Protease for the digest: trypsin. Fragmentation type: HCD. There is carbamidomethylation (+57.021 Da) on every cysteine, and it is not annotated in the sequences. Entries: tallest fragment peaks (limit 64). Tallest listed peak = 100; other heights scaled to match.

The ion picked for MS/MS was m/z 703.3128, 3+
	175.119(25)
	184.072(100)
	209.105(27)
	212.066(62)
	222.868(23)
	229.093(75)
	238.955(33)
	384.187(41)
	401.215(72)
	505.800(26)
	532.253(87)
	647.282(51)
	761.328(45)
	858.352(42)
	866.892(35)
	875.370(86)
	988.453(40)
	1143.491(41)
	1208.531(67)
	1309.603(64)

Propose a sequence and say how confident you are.
1. NNFTNAHTGYLNNDMPER [99%]

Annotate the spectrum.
{"y1 +R": 175.12, "y3 +PE": 401.22, "y4 +M": 532.25, "y5 +D": 647.28, "y6 +N": 761.33, "y7 +N": 875.37, "y8 +L": 988.45, "y10 +GY": 1208.53, "y11 +T": 1309.60, "y15^2": 866.89, "b2 +NN": 229.09, "y3-17": 384.19, "y7-17": 858.35, "b2-17": 212.07, "internal AH": 209.11}

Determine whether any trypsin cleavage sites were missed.
No, none.

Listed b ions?
b2.